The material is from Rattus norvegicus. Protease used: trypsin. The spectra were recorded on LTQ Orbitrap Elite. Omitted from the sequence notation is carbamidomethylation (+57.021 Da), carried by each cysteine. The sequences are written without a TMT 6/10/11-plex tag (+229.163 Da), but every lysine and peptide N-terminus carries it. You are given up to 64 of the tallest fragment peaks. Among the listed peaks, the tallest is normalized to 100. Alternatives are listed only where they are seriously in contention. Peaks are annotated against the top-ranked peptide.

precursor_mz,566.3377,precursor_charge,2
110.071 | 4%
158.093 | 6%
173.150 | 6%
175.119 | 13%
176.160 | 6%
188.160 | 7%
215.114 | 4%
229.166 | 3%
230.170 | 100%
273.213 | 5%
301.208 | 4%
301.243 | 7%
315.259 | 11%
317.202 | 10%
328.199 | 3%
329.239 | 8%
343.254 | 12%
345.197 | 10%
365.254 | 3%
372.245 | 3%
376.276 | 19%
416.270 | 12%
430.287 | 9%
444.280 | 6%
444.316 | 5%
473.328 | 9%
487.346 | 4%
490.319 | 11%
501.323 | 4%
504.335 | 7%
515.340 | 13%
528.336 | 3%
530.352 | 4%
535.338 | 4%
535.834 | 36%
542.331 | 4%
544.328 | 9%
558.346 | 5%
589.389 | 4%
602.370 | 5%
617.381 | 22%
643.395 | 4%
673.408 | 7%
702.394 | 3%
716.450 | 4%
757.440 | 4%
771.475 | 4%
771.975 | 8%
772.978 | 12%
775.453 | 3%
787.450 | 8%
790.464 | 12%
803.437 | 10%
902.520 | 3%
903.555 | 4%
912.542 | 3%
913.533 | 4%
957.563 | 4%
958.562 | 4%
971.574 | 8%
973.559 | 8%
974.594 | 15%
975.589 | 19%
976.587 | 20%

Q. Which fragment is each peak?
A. y1 = 175.119; y7 = 702.394; y8 = 803.437; b1 = 329.239; b2 = 430.287; b3 = 501.323; b4 = 602.370; b5 = 673.408; b6 = 787.450; b8 = 957.563; y1-NH3 = 158.093; y2-NH3 = 215.114; y3-NH3 = 328.199; a1 = 301.243; a3 = 473.328; intact tag = 230.170; b8 M+1 = 958.562

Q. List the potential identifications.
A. VTATANLGR
Probability correct: 0.99
Other possibilities: -

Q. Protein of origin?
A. AP-3 complex subunit beta (Ap3b2, A0ABK0LE23), residues 1058 to 1066; number of other genes with the same peptide: 1.

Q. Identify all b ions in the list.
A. b1, b2, b3, b4, b5, b6 and b8.